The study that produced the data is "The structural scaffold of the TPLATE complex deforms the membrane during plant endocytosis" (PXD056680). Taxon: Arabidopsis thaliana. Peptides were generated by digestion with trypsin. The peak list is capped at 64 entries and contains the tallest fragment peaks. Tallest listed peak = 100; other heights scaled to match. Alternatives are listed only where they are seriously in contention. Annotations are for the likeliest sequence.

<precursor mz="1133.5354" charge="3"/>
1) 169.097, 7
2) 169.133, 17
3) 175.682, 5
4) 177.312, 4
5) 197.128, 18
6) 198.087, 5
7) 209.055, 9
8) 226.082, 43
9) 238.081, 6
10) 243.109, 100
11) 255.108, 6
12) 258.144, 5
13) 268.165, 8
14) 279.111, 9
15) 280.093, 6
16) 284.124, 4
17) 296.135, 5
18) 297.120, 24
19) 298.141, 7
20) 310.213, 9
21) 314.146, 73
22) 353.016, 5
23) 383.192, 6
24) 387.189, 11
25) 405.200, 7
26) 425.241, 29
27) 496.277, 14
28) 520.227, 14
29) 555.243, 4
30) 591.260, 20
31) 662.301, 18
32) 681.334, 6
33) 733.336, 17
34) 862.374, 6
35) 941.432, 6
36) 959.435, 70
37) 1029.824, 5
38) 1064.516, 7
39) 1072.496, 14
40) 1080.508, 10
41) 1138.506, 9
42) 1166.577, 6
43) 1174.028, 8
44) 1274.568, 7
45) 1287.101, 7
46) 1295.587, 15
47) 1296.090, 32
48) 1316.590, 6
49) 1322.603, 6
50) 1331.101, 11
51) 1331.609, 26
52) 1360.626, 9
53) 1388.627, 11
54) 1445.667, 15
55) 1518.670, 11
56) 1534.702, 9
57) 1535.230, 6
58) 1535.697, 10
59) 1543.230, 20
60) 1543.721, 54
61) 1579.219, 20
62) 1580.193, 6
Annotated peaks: y3 +EEK (405.200); y4 +D (520.227); y5 +A (591.260); y5(2+) (296.135); y6 +A (662.301); y7 +A (733.336); y8 +E (862.374); y9 +P (959.435); y10 +L (1072.496); y13 +SSN (1360.626); y15 +SA (1518.670); y25(2+) (1295.587); y26(2+) +A (1331.101); y27(2+) +D (1388.627); y30(2+) +PVL (1543.230); b2 +NQ (243.109); b3 +A (314.146); y2-18 (258.144); y3-18 (387.189); y9-18 (941.432); y26-17(2+) (1322.603); y30-17(2+) (1534.702); b2-17 (226.082); b3-17 (297.120); AP internal (169.097); PV-28 internal (169.133); PV internal (197.128); APV internal (268.165); DAP internal (284.124); PEA internal (298.141); PVL internal (310.213); PVLD internal (425.241); PVLDA internal (496.277); PEAAAD internal (555.243); y25(2+) isotope (1296.090); y26(2+) isotope (1331.609); y30(2+) isotope (1543.721)
What it could be: {"NQAPVLDAPFANHLGN(deam)GYSASSNLPEAAADEEK": "toss-up, 55%", "NQAPVLDAPFAN(deam)HLGNGYSASSNLPEAAADEEK": "long shot, 30%", "something else": "long shot, 15%"}
Same sequence; the site is what is uncertain.
Observed mass: 3397.584 Da